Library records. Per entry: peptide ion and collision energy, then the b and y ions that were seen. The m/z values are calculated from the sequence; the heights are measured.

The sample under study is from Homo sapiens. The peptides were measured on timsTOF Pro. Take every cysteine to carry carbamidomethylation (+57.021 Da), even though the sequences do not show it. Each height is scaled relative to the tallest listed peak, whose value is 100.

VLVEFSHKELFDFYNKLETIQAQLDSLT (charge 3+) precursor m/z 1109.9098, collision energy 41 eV
233.150 26 y2
435.209 52 y4
548.293 48 y5
796.411 52 b13^2
875.447 13 y8
1055.554 47 b17^2
1089.579 34 y10
1120.075 30 b18^2
1218.621 100 y11
1227.141 48 b20^2
1291.171 26 b21^2
1447.260 39 b24^2

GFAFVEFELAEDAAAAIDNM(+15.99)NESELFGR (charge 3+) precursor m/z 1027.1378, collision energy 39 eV
423.203 61 b4
492.293 33 y4
522.271 100 b5
621.336 33 y5
651.314 27 b6
708.367 26 y6
920.413 48 y17^2
951.453 25 y8
1040.509 15 b9
1111.546 33 b10
1141.516 51 y21^2
1355.615 24 b12
1511.679 28 y13
1582.717 5 y14

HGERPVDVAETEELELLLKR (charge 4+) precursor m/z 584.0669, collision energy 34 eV
416.298 100 y3
480.231 55 b4
481.246 91 b9^2
529.382 78 y4
545.767 68 b10^2
596.291 56 b11^2
642.466 88 y5
660.813 61 b12^2
686.888 6 y11^2
725.334 59 b13^2
771.509 71 y6
791.379 51 b7
878.988 6 y15^2
884.593 93 y7
890.448 31 b8
927.515 6 y16^2
959.481 36 b17^2
961.485 44 b9
1013.635 34 y8
1191.575 40 b11

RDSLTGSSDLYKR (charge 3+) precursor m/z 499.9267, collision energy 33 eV
359.167 100 b3
391.214 52 y6^2
434.730 36 y7^2
466.277 51 y3
472.251 35 b4
573.299 59 b5
579.361 34 y4
630.321 58 b6
694.388 50 y5
717.353 62 b7
781.420 70 y6
868.452 71 y7
919.412 6 b9
925.474 53 y8
1026.521 21 y9

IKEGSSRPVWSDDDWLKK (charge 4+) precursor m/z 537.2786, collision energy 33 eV
275.208 72 y2
371.229 95 b3
570.812 100 b10^2
574.371 91 y4
646.320 77 y10^2
689.398 77 y5
816.412 60 y13^2
855.468 55 b8
888.439 73 y15^2
919.452 62 y7
954.537 34 b9
1006.484 43 y8
1192.563 23 y9
1291.632 9 y10

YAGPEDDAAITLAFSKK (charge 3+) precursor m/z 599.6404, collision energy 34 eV
362.240 92 y3
509.308 69 y4
580.345 73 y5
633.251 65 b6
693.429 87 y6
753.396 94 y14^2
781.907 100 y15^2
794.477 10 y7
817.425 68 y16^2
819.316 53 b8
890.353 71 b9
907.561 68 y8
978.598 64 y9
1003.437 53 b10
1049.635 59 y10
1408.732 71 y13

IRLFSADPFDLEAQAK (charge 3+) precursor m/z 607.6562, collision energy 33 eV
402.224 100 b7^2
417.246 54 y4
450.751 70 b8^2
509.764 62 y9^2
530.345 42 b4
546.288 35 y5
617.377 27 b5
659.372 46 y6
688.414 42 b6
774.399 48 y7
803.441 34 b7
900.494 23 b8
921.468 54 y8
1018.520 41 y9
1275.673 51 b11